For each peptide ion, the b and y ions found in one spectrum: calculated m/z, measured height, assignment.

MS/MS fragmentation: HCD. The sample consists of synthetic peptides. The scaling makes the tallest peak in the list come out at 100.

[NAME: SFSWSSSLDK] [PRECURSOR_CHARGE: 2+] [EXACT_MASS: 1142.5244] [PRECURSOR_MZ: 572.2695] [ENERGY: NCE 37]
  Ion m/z Rel. Int.       ion
  636.320       100       y6+
  909.431        75       y8+
  235.108        62       b2+
  262.140        44       y2+
  549.288        35       y5+
  822.399        31       y7+
  462.256        28       y4+
  375.224        22       y3+
  147.113        21       y1+
  322.140        12       b3+
  508.219         2       b4+
  411.703         1      y7++
END

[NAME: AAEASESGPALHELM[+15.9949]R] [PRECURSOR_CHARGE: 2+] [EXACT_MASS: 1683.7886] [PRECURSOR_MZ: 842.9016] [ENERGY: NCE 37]
  Ion m/z Rel. Int.       ion
  272.124       100       b3+
  143.081        93       b2+
  175.119        50       y1+
  701.340        24       y5+
  564.281        24       y4+
 1126.567        22      y10+
 1039.535        20       y9+
  343.161        18       b4+
  435.238        12       y3+
  563.787        10     y10++
  982.514        10       y8+
 1342.642        10      y12+
  322.154         9       y2+
  814.424         8       y6+
END

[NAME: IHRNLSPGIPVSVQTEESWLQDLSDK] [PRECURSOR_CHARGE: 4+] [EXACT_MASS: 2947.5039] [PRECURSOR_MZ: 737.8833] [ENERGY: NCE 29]
  Ion m/z Rel. Int.       ion
  494.788       100      b9++
  988.569        90       b9+
  818.425        81       y7+
  705.341        73       y6+
  577.283        42       y5+
  636.365        42     b12++
  349.172        41       y3+
 1091.537        39       y9+
  438.246        39      b8++
 1004.505        34       y8+
  721.410        29       b6+
  592.849        28     b11++
  749.928        27     b14++
  147.113        25       y1+
  462.256        24       y4+
 1220.579        23      y10+
  875.485        23       b8+
  685.899        23     b13++
  543.314        20     b10++
  973.010        19     b18++
  929.495        16     b17++
  361.209        15      b6++
  800.452        14     b15++
  262.140        14       y2+
 1450.670        12      y12+
 1349.622        12      y11+
  634.378        11       b5+
  502.756        10      y8++
  409.716        10      y7++
  864.973         9     b16++
  533.970         8    b15+++
  251.150         6       b2+
  791.417         6    b21+++
  546.272         5      y9++
END

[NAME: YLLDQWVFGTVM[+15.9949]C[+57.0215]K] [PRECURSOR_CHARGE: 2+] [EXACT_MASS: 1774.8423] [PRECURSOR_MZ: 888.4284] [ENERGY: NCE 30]
  Ion m/z Rel. Int.       ion
  858.385       100       y7+
  277.155        82       b2+
  957.453        62       y8+
  711.316        57       y6+
 1143.533        47       y9+
  147.113        44       y1+
  454.179        37       y3+
  307.143        32       y2+
 1386.618        26      y11+
 1499.702        22      y12+
  553.247        17       y4+
  505.266        15       b4+
END

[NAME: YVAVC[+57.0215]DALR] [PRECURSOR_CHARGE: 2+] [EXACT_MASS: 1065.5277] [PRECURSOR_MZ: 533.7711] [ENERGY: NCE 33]
  Ion m/z Rel. Int.       ion
  804.403       100       y7+
  263.139        31       b2+
  634.298        30       y5+
  733.366        25       y6+
  175.119        21       y1+
  334.176        15       b3+
  359.240        10       y3+
  903.472         8       y8+
  474.267         8       y4+
  317.652         4      y5++
  288.203         3       y2+
  367.187         2      y6++
END

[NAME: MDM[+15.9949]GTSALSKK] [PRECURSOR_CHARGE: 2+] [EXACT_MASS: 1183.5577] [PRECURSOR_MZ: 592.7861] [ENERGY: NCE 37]
  Ion m/z Rel. Int.       ion
  791.462       100       y8+
  147.113        65       y1+
  362.240        60       y3+
  633.393        55       y6+
  247.075        52       b2+
  475.324        38       y4+
  275.208        18       y2+
  546.361        16       y5+
  938.498        14       y9+
  394.110        14       b3+
 1053.525        13      y10+
  469.752        10      y9++
END

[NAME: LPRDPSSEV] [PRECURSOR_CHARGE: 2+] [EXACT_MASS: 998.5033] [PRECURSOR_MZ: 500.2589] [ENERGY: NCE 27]
  Ion m/z Rel. Int.       ion
  882.432       100       b8+
  753.389        63       b7+
  441.719        60      b8++
  118.086        38       y1+
  666.357        35       b6+
  886.427        31       y8+
  443.717        26      y8++
  482.272        22       b4+
  247.129         9       y2+
  789.374         9       y7+
  518.246         8       y5+
  377.198         7      b7++
  334.161         7       y3+
  333.682         5      b6++
  579.325         4       b5+
  367.245         3       b3+
  211.144         2       b2+
  633.273         1       y6+
  290.166         1      b5++
END

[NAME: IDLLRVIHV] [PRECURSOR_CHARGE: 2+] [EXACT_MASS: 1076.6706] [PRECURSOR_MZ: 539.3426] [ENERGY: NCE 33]
  Ion m/z Rel. Int.       ion
  823.540       100       b7+
  255.145        56       y2+
  710.456        39       b6+
  964.594        34       y8+
  425.287        27      y7++
  480.803        27      b8++
  849.567        21       y7+
  467.298        19       y4+
  229.118        15       b2+
  736.483        14       y6+
  611.388        14       b5+
  482.801        10      y8++
  623.399         9       y5+
  960.599         7       b8+
  355.732         5      b6++
  342.202         5       b3+
  368.229         4       y3+
  118.086         2       y1+
  306.197         2      b5++
  412.274         1      b7++
  368.745         1      y6++
END

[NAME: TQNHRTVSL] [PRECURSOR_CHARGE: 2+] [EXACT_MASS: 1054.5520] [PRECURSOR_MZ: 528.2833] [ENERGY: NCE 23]
  Ion m/z Rel. Int.       ion
  419.220       100      b7++
  462.736        65      b8++
  826.453        56       y7+
  230.114        36       b2+
  712.410        22       y6+
  413.730        22      y7++
  219.134        17       y2+
  575.351        14       y5+
  369.686        10      b6++
  837.433        10       b7+
  477.759         9      y8++
  637.316         9       b5+
  481.215         7       b4+
  344.156         5       b3+
  738.364         4       b6+
  318.202         3       y3+
END

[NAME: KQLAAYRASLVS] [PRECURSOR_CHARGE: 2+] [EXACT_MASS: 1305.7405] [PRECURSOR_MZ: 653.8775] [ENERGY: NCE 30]
  Ion m/z Rel. Int.       ion
 1050.594       100      y10+
  601.356        64     b11++
  937.510        63       y9+
  551.822        39     b10++
 1178.653        38      y11+
  866.473        31       y8+
  370.245        16       b3+
  795.436        15       y7+
  257.161        15       b2+
  495.280        11      b9++
  205.118         9       y2+
 1102.637         9      b10+
  632.373         7       y6+
  441.282         5       b4+
  512.319         5       b5+
  831.484         3       b7+
  989.553         3       b9+
  106.050         2       y1+
END